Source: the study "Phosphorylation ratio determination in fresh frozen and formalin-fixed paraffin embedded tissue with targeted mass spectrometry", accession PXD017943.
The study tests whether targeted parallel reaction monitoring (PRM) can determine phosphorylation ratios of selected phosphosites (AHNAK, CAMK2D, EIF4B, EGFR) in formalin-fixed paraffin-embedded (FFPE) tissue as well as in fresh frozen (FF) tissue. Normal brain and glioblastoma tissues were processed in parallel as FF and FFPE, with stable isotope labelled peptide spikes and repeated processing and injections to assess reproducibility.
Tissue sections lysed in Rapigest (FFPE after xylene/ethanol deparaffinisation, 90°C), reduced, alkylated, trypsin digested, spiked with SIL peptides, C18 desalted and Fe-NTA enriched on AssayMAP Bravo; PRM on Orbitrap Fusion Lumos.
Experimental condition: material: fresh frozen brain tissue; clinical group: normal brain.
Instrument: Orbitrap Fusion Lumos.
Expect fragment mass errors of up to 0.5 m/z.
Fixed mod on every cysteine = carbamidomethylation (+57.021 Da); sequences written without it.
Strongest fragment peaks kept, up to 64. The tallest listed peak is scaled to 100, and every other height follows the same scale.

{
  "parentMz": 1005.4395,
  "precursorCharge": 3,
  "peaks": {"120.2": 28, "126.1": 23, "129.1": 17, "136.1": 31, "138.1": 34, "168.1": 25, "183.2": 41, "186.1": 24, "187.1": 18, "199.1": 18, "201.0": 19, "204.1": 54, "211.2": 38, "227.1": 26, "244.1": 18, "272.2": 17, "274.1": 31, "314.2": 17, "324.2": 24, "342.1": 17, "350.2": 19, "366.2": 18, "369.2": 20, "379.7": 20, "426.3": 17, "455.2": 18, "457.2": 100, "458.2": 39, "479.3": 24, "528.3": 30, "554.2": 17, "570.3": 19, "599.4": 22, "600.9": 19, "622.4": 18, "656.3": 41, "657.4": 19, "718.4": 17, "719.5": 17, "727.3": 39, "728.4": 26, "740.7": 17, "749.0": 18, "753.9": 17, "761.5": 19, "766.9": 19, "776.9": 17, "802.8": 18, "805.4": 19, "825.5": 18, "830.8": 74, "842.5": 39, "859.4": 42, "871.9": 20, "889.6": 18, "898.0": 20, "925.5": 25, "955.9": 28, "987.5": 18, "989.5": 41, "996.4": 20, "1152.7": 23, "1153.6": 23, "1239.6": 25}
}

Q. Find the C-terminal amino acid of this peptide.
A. It is arginine (R).

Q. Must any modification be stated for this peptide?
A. Yes, it bears phosphorylation on S3.

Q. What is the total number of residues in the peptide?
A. Length: 27 residues.

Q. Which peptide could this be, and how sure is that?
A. RDS[+79.9663]LFCPDELDSLFSYFDAGAAGAGPR
Confidence in the match: almost certain, 98%

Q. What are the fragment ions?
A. 120.2 -> immonium F, 129.1 -> a1, 136.1 -> immonium Y, 244.1 -> a2, 272.2 -> y2, 350.2 -> b5^2+, 457.2 -> y5, 458.2 -> y5 13C, 528.3 -> y6, 599.4 -> y7, 600.9 -> b9^2+, 656.3 -> y8, 727.3 -> y9, 842.5 -> y10, 859.4 -> b6, 989.5 -> y11, 1152.7 -> y12, 1239.6 -> y13

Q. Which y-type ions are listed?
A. y2, y5, y6, y7, y8, y9, y10, y11, y12 and y13.

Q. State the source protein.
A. Arf-GAP with coiled-coil, ANK repeat and PH domain-containing protein 3 (ACAP3, Q96P50), residues 578 to 604.

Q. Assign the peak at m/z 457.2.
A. m/z 457.2 is labelled y5, which refers to the last 5 residues (GAGPR), charge 1+.

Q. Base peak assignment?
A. That peak, m/z 457.2, is y5: the last 5 residues (GAGPR), charge 1+.